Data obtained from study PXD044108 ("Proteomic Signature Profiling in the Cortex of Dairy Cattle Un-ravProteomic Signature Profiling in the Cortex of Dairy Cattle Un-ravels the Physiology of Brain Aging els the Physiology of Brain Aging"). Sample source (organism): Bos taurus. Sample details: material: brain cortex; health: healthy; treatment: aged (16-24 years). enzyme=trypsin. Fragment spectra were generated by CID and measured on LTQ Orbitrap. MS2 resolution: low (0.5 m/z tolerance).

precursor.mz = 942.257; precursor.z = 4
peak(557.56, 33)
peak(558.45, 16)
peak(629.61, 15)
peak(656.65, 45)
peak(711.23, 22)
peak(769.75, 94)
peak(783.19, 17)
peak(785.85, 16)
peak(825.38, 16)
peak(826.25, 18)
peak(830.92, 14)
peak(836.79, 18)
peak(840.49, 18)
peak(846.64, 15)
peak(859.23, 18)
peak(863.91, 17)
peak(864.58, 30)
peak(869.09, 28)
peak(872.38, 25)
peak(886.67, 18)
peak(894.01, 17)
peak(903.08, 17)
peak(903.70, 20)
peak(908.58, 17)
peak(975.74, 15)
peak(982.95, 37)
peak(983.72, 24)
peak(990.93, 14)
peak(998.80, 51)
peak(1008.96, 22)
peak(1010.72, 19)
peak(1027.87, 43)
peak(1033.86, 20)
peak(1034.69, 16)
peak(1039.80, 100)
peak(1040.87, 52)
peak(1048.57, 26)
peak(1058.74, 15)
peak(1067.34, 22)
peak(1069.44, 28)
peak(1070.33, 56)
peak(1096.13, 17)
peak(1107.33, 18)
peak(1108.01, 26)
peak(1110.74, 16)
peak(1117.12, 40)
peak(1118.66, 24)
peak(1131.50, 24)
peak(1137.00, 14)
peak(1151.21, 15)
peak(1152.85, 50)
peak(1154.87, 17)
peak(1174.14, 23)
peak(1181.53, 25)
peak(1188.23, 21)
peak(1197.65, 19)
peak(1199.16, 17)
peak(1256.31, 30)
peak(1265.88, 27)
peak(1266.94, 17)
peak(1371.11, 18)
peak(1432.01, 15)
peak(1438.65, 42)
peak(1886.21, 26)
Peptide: GTFAALSELHC[+47.9847]DKLHVDPENFKLLGNVLVVVLAR
Chance of being right: 75%
What each peak is:
ion	m/z
y5+	557.56
y5+ 13C	558.45
b17+++	629.61
y6+	656.65
y7+	769.75
b15++	836.79
y23+++	863.91
y9+	982.95
y18++	998.80
b10+	1027.87
y10+	1039.80
y10+ 13C	1040.87
y19++	1048.57
y29+++	1107.33
y20-H2O++	1108.01
y20++	1117.12
b31+++	1137.00
y11+	1152.85
y12+	1265.88
y12+ 13C	1266.94
y25++	1438.65
b17+	1886.21